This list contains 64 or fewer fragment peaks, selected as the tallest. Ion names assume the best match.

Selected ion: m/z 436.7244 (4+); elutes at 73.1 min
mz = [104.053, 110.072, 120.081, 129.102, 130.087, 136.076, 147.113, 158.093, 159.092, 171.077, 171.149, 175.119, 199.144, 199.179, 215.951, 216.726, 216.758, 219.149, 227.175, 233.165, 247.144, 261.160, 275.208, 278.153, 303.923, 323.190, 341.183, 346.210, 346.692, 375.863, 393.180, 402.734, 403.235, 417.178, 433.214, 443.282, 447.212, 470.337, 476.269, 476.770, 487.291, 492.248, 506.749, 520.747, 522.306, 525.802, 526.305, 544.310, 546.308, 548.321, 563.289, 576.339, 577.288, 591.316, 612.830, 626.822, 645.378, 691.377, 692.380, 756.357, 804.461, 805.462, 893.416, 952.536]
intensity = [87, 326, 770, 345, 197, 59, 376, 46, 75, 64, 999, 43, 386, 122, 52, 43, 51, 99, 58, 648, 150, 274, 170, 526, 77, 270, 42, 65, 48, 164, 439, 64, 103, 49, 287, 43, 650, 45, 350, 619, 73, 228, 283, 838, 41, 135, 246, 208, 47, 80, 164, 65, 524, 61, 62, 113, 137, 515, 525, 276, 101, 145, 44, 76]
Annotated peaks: 147.113 is y1, 278.153 is y2, 393.180 is y3, 492.248 is y4, 591.316 is y5, 375.863 is y9+++, 433.214 is b3, 756.357 is b5, 893.416 is b6, 447.212 is b6++, 520.747 is b7++, 577.288 is b8++, 626.822 is b9++, 129.102 is y1-H2O, 130.087 is y1-NH3, 171.149 is internal-VV-CO, 199.144 is internal-VV, 233.165 is internal-FL-CO, 261.160 is internal-FL, 104.053 is immonium M, 110.072 is immonium H, 120.081 is immonium F, 159.092 is immonium W
Hits:
#1 FREWHHFLVVN(deam)MK (99%)
Calculated mass: 1742.8715 Da; Precursor error: -1.7 ppm; Explained intensity: 60%; Bond coverage: 10 of 12; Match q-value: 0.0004; Observed mass: 1742.868 Da; Stretches of unproven order: F1-E3

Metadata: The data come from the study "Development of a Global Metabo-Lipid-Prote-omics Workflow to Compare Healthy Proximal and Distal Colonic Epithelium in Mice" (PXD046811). Source organism: Mus musculus. Sample details: genotype: wild type; health: healthy. For digestion, trypsin was used. Measured on Q Exactive HF-X (HCD).